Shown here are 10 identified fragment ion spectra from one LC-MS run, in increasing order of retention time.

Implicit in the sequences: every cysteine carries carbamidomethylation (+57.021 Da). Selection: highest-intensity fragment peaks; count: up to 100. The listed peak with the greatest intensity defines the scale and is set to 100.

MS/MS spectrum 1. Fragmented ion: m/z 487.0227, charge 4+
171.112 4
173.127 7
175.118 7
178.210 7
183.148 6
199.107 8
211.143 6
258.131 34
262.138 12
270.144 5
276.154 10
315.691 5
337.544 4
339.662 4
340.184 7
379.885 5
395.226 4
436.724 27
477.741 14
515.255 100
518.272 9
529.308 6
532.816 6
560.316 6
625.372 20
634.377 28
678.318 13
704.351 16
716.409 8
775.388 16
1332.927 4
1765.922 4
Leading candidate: KRPEFGKLTPLYPNER (confidence 90%)
Share of listed intensity explained: 57%
Assigned peaks:
y4 515.255
y4^2 258.131
b11^2 634.377
b11-H2O^2 625.372
y5 678.318
int TP 199.107
y1 175.118
b9^2 529.308
int PL-CO 183.148
int PL 211.143
y5^2 339.662
int TP-CO 171.112

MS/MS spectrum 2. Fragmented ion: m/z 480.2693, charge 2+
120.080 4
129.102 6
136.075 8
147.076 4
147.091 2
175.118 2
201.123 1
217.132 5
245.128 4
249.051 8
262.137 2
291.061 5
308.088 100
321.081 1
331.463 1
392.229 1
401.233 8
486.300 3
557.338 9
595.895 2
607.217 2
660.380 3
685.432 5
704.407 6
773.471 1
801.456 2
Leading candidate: SAPFATLPR (confidence 99%)
Share of listed intensity explained: 18%
Assigned peaks:
y5 557.338
y7^2 401.233
y6 704.407
immonium F 120.080
y4 486.300
y1 175.118
y7 801.456
y7-H2O^2 392.229

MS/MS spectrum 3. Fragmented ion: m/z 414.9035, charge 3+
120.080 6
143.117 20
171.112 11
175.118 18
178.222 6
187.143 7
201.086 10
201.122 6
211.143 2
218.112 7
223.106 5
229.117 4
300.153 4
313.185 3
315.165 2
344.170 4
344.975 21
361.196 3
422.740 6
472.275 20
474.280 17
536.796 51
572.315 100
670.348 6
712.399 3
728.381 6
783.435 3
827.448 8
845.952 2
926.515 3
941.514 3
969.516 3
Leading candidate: VAEVVRDLWR (confidence 99%)
Share of listed intensity explained: 79%
Assigned peaks:
y9^2 572.315
y8^2 536.796
y7^2 472.275
a2 143.117
y1 175.118
y3 474.280
b2 171.112
int AE 201.086
y6-NH3 827.448
y6^2 422.740
int EV-CO 201.122
y5-NH3 728.381
b3 300.153
int EV 229.117
y2-NH3 344.170
y7-NH3 926.515
y2 361.196

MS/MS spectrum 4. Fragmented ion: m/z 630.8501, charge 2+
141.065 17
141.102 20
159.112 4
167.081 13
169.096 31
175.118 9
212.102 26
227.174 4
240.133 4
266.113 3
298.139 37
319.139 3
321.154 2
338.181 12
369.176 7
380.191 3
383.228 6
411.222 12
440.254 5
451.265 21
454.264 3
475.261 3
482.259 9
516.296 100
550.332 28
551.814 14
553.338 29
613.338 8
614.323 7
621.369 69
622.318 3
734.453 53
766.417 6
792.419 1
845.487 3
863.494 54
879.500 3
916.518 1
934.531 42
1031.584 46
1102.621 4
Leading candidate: GTAPAEIAVLYR (confidence 99%)
Share of listed intensity explained: 87%
Assigned peaks:
y9^2 516.296
y5 621.369
y7 863.494
y6 734.453
y9 1031.584
y8 934.531
int PAE 298.139
int AP 169.096
y4 550.332
b3-H2O 212.102
y3 451.265
int AP-CO 141.102
b2-H2O 141.065
y10^2 551.814
int PAEI 411.222
y2 338.181
int PAEIA 482.259
y1 175.118
int APAE 369.176
y10 1102.621
int APA 240.133
y7-H2O 845.487
b7-H2O 622.318
b5-H2O 380.191
y2-NH3 321.154
b9-H2O 792.419
y8-H2O 916.518

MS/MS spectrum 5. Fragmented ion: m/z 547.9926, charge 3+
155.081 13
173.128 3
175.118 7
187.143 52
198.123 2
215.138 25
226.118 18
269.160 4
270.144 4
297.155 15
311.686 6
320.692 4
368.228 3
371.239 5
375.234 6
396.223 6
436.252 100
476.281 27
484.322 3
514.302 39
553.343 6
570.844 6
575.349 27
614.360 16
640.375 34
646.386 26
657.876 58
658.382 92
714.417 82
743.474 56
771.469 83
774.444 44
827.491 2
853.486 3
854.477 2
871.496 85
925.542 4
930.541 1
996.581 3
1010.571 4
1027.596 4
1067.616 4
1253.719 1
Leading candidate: RTLLSSIPGAAVTSIR (confidence 99%)
Share of listed intensity explained: 76%
Assigned peaks:
y9^2 436.252
b6 658.382
y9 871.496
b7 771.469
a7 743.474
int TL-CO 187.143
y8 774.444
b6-H2O 640.375
y4 476.281
y5 575.349
y6 646.386
int TL 215.138
int PGA 226.118
int PGAA 297.155
int PG 155.081
y1 175.118
int PGAAV 396.223
b5-H2O 553.343
y3 375.234
b3 371.239
b11 1067.616
b6-H2O^2 320.692
b9 925.542
b4 484.322
y9-H2O 853.486
b10 996.581
y9-NH3 854.477
y13-H2O 1253.719

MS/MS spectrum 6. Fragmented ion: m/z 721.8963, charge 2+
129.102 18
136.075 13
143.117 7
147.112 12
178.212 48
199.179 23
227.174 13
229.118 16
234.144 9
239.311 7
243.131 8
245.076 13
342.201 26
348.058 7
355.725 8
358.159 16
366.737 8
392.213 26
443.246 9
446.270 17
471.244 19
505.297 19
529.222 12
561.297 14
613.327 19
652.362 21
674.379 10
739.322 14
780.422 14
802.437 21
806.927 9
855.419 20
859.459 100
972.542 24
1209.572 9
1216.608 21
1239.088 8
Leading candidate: LLDELGGALDATVR (confidence 99%)
Share of listed intensity explained: 53%
Assigned peaks:
y9 859.459
b3 342.201
y10 972.542
a2 199.179
y8 802.437
y12 1216.608
b4 471.244
y4 446.270
int LDE 358.159
int LD 229.118
y5 561.297
b2 227.174
int DE 245.076
y6 674.379
a4 443.246
int EL 243.131
Further peaks fit a co-eluting peptide: LGEDNINVVEGNEQFISASK (3+), giving y1 147.112, y2 234.144, y4 392.213, y5 505.297, b5 529.222, y6 652.362, y7 780.422, b8 855.419, y11 1209.572

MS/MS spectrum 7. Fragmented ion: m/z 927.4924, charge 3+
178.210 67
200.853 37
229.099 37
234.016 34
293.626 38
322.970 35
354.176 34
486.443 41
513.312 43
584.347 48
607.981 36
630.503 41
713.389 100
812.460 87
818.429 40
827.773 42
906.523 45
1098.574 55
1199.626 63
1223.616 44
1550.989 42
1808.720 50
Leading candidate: QLWEKDLDIVPMITGTQVEAPVAAR (confidence 90%)
Share of listed intensity explained: 45%
Assigned peaks:
y7 713.389
y8 812.460
y12 1199.626
y11 1098.574
y6 584.347
b10-NH3 1223.616
y5 513.312
int PM 229.099

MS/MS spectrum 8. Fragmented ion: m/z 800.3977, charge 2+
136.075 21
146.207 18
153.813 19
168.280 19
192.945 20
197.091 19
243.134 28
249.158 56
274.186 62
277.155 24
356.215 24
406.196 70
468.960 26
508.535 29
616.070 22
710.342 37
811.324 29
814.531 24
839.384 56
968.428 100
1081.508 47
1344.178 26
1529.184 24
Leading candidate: IYELLEEFSSDVR (confidence 99%)
Share of listed intensity explained: 66%
Assigned peaks:
y8 968.428
b3 406.196
y2 274.186
y7 839.384
a2 249.158
y9 1081.508
y6 710.342
int EL 243.134
int ELL 356.215
b2 277.155
immonium Y 136.075

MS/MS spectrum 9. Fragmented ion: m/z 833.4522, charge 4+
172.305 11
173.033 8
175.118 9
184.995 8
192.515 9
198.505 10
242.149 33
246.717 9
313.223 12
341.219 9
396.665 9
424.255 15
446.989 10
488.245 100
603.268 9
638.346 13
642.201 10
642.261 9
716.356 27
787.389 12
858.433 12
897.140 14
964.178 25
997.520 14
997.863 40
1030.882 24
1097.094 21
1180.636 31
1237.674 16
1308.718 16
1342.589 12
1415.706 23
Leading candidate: AGLVTSLGFGHVSGLVALVHPEAFIAALDPSER (confidence 90%)
Share of listed intensity explained: 55%
Assigned peaks:
y4 488.245
b3 242.149
b24^2 1180.636
y6 716.356
y13 1415.706
b5-H2O 424.255
y29^3 997.520
y26^3 897.140
y8 858.433
a4 313.223
y7 787.389
b4 341.219
y5 603.268
y1 175.118

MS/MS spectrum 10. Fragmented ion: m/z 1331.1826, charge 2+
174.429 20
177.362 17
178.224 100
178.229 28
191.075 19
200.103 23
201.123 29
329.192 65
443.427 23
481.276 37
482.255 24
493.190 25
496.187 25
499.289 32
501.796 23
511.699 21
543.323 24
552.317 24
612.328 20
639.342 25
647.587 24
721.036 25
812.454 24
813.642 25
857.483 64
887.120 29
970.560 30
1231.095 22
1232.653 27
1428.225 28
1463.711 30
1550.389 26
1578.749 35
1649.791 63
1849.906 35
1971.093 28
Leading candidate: SIAQVAELSIADCADFLNSLTLGPR (confidence 90%)
Share of listed intensity explained: 51%
Assigned peaks:
y3 329.192
y8 857.483
y15 1649.791
b5-H2O 481.276
y17 1849.906
y14 1578.749
b5 499.289
y9 970.560
y13 1463.711
b2 201.123
y11 1232.653
b8 812.454
b5-NH3 482.255
y5 543.323
b6-H2O 552.317
int AQ 200.103

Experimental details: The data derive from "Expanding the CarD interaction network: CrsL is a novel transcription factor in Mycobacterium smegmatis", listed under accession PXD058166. The sample was prepared from Mycolicibacterium smegmatis. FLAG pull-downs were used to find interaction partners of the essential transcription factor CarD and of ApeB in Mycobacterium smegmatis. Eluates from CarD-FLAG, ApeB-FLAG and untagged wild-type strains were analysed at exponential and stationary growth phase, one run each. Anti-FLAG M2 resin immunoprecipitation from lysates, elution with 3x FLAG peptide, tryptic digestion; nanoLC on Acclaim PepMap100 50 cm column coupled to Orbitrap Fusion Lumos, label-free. Peptides were produced with trypsin as the protease. Which instrument and fragmentation? Orbitrap Fusion Lumos and HCD.